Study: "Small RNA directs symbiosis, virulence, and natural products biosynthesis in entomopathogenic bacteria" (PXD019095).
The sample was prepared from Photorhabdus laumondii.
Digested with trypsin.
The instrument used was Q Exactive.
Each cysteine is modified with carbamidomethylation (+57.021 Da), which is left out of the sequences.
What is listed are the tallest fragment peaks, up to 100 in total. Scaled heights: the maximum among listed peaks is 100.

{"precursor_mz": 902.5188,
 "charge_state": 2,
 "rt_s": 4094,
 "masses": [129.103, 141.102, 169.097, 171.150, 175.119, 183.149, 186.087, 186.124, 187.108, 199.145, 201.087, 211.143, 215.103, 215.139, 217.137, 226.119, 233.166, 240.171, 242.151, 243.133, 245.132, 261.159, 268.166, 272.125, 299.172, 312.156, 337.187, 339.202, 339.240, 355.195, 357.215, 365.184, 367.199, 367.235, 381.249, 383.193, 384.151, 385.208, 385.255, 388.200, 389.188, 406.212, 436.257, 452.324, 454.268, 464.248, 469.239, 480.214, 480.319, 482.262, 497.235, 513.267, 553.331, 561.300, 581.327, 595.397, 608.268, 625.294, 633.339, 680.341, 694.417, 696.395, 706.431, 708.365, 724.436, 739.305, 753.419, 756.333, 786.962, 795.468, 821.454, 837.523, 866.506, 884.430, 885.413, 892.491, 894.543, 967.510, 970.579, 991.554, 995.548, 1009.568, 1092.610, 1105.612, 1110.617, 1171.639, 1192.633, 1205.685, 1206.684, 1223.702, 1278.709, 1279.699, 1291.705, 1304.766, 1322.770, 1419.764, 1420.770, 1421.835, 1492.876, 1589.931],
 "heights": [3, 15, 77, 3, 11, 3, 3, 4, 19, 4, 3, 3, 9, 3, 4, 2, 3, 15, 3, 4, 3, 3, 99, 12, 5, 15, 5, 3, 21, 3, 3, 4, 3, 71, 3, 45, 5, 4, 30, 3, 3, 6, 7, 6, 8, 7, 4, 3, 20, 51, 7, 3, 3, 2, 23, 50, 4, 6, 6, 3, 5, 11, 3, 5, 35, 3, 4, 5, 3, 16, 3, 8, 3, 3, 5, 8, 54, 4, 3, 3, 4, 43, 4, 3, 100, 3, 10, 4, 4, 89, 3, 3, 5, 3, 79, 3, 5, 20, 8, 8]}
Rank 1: DVPAVVITDGIEPLPIR
ID confidence: 99%
Formula: C82H138N20O25 | Precursor mass error: +4.9 ppm | Intensity explained: 81% | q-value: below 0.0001 | Source protein: Zinc ABC transporter solute-binding protein (GPY51_20595, A0A6L9JPA0) | Location: 109-125 | Residues whose order the peaks leave open: D1-V2, P13-L14, P15-I16
Identified fragments: {"int. PA-28": 141.102, "int. PA": 169.097, "int. VV-28": 171.150, "y1": 175.119, "int. PL-28": 183.149, "a2": 187.108, "int. VV": 199.145, "int. PL": 211.143, "b2": 215.103, "int. IT": 215.139, "int. IE": 243.133, "int. VPA": 268.166, "b3": 312.156, "a4": 355.195, "b4-18": 365.184, "int. VPAV": 367.235, "b4": 383.193, "y3": 385.255, "a5": 454.268, "b5-18": 464.248, "int. PAVVI": 480.319, "b5": 482.262, "a6": 553.331, "b6": 581.327, "y5": 595.397, "b7": 694.417, "y6-18": 706.431, "y6": 724.436, "y15-17^2+": 786.962, "b8": 795.468, "y7": 837.523, "y8": 894.543, "b10": 967.510, "y9-18": 991.554, "y9": 1009.568, "y10-18": 1092.610, "y10": 1110.617, "y11-18": 1205.685, "y11-17": 1206.684, "y11": 1223.702, "y12-18": 1304.766, "y12": 1322.770, "b14": 1419.764, "b14 isotope": 1420.770, "y13": 1421.835, "y14": 1492.876, "y15": 1589.931}